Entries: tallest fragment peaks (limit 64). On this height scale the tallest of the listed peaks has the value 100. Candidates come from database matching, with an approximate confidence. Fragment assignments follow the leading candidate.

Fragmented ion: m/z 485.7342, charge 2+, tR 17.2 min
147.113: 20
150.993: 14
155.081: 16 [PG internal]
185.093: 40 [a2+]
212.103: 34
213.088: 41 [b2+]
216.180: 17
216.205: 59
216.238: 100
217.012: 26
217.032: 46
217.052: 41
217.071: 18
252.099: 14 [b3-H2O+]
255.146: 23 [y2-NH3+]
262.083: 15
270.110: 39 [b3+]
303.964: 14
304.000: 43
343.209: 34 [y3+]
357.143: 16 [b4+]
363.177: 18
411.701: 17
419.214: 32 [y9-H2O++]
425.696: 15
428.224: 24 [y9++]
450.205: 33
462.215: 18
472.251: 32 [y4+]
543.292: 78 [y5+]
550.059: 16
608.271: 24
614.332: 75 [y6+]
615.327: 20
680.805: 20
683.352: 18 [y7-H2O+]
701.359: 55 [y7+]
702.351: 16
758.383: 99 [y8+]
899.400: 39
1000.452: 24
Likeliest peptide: DPGSAAEAPR
Match probability: 99%
Modifications: none; Elemental formula: C39H63N13O16; Calculated monoisotopic mass: 969.4516 Da; Precursor mass error: +2.3 ppm; Share of listed intensity explained: 47%; Cleavages seen: 7 of 9; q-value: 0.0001; Precursor neutral mass: 969.454 Da

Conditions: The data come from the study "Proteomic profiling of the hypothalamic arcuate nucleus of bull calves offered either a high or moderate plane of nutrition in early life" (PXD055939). Sample from Bos taurus. Sample details: material: hypothalamic arcuate nucleus. The protein sample was treated with trypsin for digestion. Recorded with HCD fragmentation (instrument: Q Exactive HF).